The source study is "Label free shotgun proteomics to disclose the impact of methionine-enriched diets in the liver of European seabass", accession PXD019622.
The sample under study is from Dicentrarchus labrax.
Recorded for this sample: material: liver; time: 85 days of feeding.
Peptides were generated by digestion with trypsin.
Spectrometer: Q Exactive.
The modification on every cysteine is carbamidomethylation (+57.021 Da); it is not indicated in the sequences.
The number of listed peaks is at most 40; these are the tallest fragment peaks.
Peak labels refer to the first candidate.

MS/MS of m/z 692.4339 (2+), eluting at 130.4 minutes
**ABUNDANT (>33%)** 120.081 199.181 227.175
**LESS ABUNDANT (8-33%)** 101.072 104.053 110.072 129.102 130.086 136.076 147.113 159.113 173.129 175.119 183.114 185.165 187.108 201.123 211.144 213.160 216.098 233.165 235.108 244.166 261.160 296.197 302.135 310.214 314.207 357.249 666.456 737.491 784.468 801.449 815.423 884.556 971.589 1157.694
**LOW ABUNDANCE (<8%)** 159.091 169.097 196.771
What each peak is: F immonium = 120.081; y1-H2O = 129.102; y1-NH3 = 130.086; y1 = 147.113; internal SV-CO = 159.113; internal AP = 169.097; internal IS-CO = 173.129; internal IS-H2O = 183.114; internal LV-CO = 185.165; internal SV = 187.108; a2 = 199.181; internal IS = 201.123; internal PL = 211.144; internal LV = 213.160; b2 = 227.175; internal SF = 235.108; y2 = 244.166; b3-H2O = 296.197; internal PLV = 310.214; b3 = 314.207; y3 = 357.249; y6 = 666.456; y7 = 737.491; y8 = 884.556; y9 = 971.589; y11 = 1157.694
Assignment: IISVSFAPLVLPK - high, 99%
PTMs: none | Elemental formula: C68H114N14O16 | Monoisotopic mass: 1382.8537 Da | From protein: Protein-L-isoaspartate O-methyltransferase domain-containing protein 2 (LOC127377814, A0A8P4KMT0) | Residues: 211-223 | Observed mass: 1382.853 Da | Order not shown by the fragments: P8-V10